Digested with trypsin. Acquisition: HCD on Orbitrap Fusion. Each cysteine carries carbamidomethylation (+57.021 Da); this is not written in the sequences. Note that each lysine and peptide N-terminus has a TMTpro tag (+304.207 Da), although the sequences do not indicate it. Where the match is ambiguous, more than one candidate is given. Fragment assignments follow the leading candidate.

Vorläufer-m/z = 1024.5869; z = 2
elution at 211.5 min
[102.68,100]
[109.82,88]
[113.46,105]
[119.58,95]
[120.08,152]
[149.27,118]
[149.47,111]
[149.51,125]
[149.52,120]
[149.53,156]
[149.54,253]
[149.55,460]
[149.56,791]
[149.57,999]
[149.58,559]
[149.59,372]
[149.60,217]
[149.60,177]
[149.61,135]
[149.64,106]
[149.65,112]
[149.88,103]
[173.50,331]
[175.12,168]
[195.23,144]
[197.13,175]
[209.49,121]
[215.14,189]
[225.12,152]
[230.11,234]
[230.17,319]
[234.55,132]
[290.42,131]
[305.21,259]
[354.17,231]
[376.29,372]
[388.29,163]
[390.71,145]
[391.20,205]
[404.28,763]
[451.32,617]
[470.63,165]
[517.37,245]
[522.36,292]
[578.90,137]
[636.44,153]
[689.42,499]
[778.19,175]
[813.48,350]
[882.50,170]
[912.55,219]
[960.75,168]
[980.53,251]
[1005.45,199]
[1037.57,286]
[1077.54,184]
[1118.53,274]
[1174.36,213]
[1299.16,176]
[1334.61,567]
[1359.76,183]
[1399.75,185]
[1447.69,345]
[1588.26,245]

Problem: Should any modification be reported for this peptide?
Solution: Yes, it is modified: deamidation on N4.

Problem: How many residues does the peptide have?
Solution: Peptide length = 14 residues.

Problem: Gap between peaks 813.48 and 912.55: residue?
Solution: The separation is 99.07, consistent with valine (V) at residue mass 99.07.

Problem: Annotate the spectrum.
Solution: 451.32 y1 | 522.36 y2 | 813.48 y4 | 912.55 y5 | 1359.76 y10 | 404.28 b1 | 517.37 b2 | 689.42 b4 | 980.53 b7 | 1037.57 b8 | 376.29 a1 | 120.08 Imm-F | 305.21 cleaved tag

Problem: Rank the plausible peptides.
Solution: VIGN(deam)GSFGVVYQAK
Est. probability: 98%

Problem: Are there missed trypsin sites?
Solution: No.

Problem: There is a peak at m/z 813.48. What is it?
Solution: The peak at m/z 813.48 comes from y4, that is, the last 4 residues (YQAK), charge 1+.

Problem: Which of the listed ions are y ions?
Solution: y1, y2, y4, y5 and y10.

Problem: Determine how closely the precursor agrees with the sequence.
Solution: Using the theoretical m/z of 1024.5872, one obtains an error of -0.3 ppm.